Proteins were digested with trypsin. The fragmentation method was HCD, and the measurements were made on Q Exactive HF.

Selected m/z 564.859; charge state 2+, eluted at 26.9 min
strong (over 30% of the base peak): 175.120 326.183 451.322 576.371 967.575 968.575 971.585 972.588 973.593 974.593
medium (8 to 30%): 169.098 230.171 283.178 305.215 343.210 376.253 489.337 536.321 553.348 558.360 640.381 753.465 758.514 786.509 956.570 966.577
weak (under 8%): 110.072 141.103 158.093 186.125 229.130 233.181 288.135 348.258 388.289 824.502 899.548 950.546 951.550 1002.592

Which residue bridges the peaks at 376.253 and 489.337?
Gap of 113.084 observed, consistent with residue mass 113.084 for leucine or isoleucine (L/I).

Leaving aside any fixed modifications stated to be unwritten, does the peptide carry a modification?
Yes, the peptide has a TMTpro tag on the N-terminus.

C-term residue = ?
It is arginine (R).

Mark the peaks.
175.120 = y1; 343.210 = y3; 553.348 = y5; 640.381 = y6; 753.465 = y7; 376.253 = b1; 489.337 = b2; 576.371 = b3; 786.509 = b5; 158.093 = y1-NH3; 229.130 = y2-NH3; 326.183 = y3-NH3; 536.321 = y5-NH3; 558.360 = b3-H2O; 348.258 = a1; 758.514 = a5; 305.215 = cleaved tag

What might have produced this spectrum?
[TMTpro]-ALSPLPAR
Conf.: confident, 99%

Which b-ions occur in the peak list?
b1, b2, b3 and b5.

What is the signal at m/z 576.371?
The ion observed at m/z 576.371 is b3. It represents the first 3 residues (ALS), charge 1+.

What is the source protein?
Pleckstrin homology-like domain family B member 1 (Phldb1, Q6PDH0), residues 470 to 477.

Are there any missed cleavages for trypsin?
No site was missed.